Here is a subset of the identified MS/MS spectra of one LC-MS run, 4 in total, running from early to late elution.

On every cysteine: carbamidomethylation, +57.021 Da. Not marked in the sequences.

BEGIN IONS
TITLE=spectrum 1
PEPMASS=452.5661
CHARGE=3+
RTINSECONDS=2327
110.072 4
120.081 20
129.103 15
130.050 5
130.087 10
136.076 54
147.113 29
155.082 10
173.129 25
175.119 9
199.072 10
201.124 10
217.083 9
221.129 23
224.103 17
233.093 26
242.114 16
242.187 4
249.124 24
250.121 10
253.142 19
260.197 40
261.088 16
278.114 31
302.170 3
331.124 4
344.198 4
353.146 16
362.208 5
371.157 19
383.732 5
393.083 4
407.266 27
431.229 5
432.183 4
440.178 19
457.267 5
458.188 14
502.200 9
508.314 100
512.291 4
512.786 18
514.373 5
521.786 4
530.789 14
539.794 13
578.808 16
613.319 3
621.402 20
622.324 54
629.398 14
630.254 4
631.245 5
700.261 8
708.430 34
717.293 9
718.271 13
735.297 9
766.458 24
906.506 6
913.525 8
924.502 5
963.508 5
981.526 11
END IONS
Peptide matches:
- YNPGSESITFLK | secure, 99%
Molecular formula: C62H94N14O20
Precursor error: -0.3 ppm
Intensity explained: 69%
Organism: Homo sapiens
Neutral mass: 1354.676 Da
Interpreted peaks: Imm-F = 120.081, y1-H2O = 129.103, y1-NH3 = 130.087, Imm-Y = 136.076, y1 = 147.113, int. PG = 155.082, int. SI-CO = 173.129, int. SE-H2O = 199.072, int. SI = 201.124, int. SE = 217.083, int. TF-CO = 221.129, int. PGS-H2O = 224.103, int. PGS = 242.114, y2-H2O = 242.187, int. TF = 249.124, a2 = 250.121, y2 = 260.197, b2-NH3 = 261.088, b2 = 278.114, int. SIT = 302.170, int. ITF-H2O = 344.198, int. ITF = 362.208, int. PGSE = 371.157, y3 = 407.266, int. PGSES = 458.188, b5-NH3 = 502.200, y4 = 508.314, y10-H2O++ = 530.789, y10++ = 539.794, y5 = 621.402, b6-H2O = 630.254, y6 = 708.430, b7-NH3 = 718.271, b7 = 735.297, y8 = 924.502, y9-H2O = 963.508, y9 = 981.526

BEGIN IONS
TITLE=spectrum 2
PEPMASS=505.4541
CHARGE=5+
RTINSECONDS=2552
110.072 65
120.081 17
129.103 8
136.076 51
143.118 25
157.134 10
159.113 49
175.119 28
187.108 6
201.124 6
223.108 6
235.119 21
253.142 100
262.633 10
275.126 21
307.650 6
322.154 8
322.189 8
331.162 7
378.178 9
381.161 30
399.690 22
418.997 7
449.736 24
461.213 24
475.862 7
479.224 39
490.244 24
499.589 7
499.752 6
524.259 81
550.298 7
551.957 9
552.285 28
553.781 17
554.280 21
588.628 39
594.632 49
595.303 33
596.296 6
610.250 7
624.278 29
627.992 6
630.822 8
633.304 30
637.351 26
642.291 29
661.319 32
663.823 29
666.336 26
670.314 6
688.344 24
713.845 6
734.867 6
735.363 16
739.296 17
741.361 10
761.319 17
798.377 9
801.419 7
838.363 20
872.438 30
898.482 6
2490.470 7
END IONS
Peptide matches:
- LQHTYVEALHAYVSIHHPHDR | probable, 90%
Molecular formula: C114H167N35O31
Precursor error: -8.9 ppm
Intensity explained: 33%
Organism: Homo sapiens
Neutral mass: 2522.234 Da
Interpreted peaks: Imm-H = 110.072, Imm-Y = 136.076, y1 = 175.119, y4++ = 262.633, y5-H2O++ = 322.154, int. ALH = 322.189, y5++ = 331.162, y6++ = 399.690, y12+++ = 490.244, y8++ = 499.752, y4 = 524.259, y15+++ = 594.632, y10++ = 630.822, y5 = 661.319, y11++ = 666.336, y12++ = 734.867, y6 = 798.377

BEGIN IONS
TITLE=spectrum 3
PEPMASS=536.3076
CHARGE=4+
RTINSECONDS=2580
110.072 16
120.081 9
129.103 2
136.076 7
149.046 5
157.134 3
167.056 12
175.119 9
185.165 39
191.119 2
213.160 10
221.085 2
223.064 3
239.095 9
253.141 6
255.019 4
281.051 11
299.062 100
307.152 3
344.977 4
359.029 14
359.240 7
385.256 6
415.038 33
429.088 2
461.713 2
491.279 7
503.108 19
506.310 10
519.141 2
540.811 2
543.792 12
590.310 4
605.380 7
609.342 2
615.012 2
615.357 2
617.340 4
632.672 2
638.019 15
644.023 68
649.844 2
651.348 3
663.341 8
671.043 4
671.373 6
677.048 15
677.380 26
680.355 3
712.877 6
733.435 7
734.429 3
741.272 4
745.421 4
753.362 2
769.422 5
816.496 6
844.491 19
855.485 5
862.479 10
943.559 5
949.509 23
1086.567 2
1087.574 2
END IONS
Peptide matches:
- LVSLRTLSSVHSEQVFALR | secure, 99%
Molecular formula: C95H160N28O28
Precursor error: +2.6 ppm
Intensity explained: 44%
Neutral mass: 2141.201 Da
Interpreted peaks: Imm-H = 110.072, Imm-F = 120.081, y1 = 175.119, a2 = 185.165, b2 = 213.160, y3 = 359.240, y4 = 506.310, y9++ = 543.792, y5 = 605.380, y16+++ = 615.012, y17+++ = 644.023, y18+++ = 677.048, y18+++ M+1 = 677.380, y12++ = 680.355, y6 = 733.435, b14++ = 769.422, y7 = 862.479, y8 = 949.509, y9 = 1086.567, y9 M+1 = 1087.574

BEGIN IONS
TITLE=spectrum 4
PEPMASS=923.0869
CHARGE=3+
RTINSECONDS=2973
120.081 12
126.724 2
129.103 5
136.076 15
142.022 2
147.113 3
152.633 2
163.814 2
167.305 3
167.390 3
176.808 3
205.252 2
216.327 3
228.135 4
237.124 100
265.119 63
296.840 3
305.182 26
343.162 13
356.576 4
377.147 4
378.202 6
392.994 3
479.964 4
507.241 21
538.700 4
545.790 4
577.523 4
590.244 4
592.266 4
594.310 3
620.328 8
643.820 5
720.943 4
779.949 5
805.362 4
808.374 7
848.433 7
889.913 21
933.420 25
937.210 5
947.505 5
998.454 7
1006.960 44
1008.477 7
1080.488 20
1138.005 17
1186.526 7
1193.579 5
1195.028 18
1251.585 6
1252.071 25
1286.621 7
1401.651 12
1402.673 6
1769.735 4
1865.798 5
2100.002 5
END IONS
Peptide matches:
- TYLNDFFSYDVDSDHVDIISDGTK at M+1 | probable, 90%
Molecular formula: C123H176N28O45
Intensity explained: 79%
Organism: Homo sapiens
Neutral mass: 2766.239 Da (M+1 peak)
Interpreted peaks: Imm-F = 120.081, y1-H2O = 129.103, Imm-Y = 136.076, y1 = 147.113, int. LN = 228.135, a2 = 237.124, b2 = 265.119, y3 = 305.182, int. LND = 343.162, int. NDF = 377.147, b3 = 378.202, y5 = 507.241, b5-NH3 = 590.244, y6 = 620.328, y12++ = 643.820, y15++ = 808.374, y8 = 848.433, y16++ = 889.913, y17++ = 933.420, y9 = 947.505, y18-NH3++ = 998.454, y18++ = 1006.960, y19++ = 1080.488, y20++ = 1138.005, y21-NH3++ = 1186.526, y21++ = 1195.028, y22++ = 1251.585, y12 = 1286.621, y13 = 1401.651

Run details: This one is from Homo sapiens. The peptides come from proteins digested with trypsin. Fragmentation = HCD.